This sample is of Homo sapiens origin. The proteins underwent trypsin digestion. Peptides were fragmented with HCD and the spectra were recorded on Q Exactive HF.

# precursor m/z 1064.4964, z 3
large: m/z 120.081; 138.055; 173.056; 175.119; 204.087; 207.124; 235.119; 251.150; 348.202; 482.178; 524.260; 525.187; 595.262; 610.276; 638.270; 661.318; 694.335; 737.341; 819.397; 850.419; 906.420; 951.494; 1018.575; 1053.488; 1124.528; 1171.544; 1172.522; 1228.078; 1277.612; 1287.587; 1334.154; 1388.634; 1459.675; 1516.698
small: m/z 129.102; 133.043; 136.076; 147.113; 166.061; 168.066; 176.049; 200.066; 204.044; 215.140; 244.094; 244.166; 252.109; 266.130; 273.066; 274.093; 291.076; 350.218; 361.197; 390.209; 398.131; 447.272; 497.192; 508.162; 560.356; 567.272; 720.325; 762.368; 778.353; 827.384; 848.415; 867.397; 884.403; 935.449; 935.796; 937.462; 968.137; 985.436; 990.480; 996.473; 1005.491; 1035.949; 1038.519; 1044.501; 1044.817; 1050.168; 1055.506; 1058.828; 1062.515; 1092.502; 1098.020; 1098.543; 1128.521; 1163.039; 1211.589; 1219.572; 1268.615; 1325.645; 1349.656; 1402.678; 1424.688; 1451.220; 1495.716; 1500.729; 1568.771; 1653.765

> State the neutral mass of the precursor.
Computed: 3190.467 Da. Method: (m/z − 1.00728) × 3.

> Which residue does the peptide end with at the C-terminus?
R (arginine).

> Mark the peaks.
y1 at 175.119, y2 at 361.197, y3 at 524.260, y4 at 661.318, y5 at 762.368, y6 at 819.397, y7 at 906.420, y8 at 1053.488, y9 at 1124.528, y10 at 1287.587, y11 at 1388.634, y12 at 1459.675, y13 at 1516.698, y14 at 1653.765, y14(2+) at 827.384, y15(2+) at 884.403, y17(2+) at 985.436, y18(2+) at 1035.949, y19(2+) at 1092.502, y21(2+) at 1171.544, y22(2+) at 1228.078, y23(2+) at 1277.612, y24(2+) at 1334.154, y25(2+) at 1402.678, y26(2+) at 1451.220, b1 at 204.044, b2 at 291.076, b4 at 525.187, b5 at 638.270, b6 at 737.341, b7 at 850.419, b8 at 937.462, b13 at 1424.688, y21-NH3(2+) at 1163.039, y22-NH3(2+) at 1219.572, y23-H2O(2+) at 1268.615, y24-NH3(2+) at 1325.645, b2-H2O at 273.066, b9-H2O at 990.480, a1 at 176.049, a4 at 497.192, a5 at 610.276, prec-NH3(3+) at 1058.828, int(PH-CO) at 207.124, int(LT) at 215.140, int(PH) at 235.119, int(HL) at 251.150, int(NH) at 252.109, int(PHL) at 348.202, int(HLV) at 350.218, int(PHLV) at 447.272, int(PHLVL) at 560.356, Imm-F at 120.081, Imm-C(cam) at 133.043, Imm-Y at 136.076

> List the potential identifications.
1) [Carbamyl]-C[Carbamidomethyl]SPHLVLSALTSDNHGATYAFSGTHYWR (good)

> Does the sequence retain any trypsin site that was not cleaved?
Zero.

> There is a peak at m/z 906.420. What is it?
For m/z 906.420, the assignment is y7: the last 7 residues (SGTHYWR), charge 1+.

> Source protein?
Hemopexin (HPX, P02790), residues 257 to 284.

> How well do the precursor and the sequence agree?
The m/z calculates to 1064.4966, so the error is -0.2 ppm.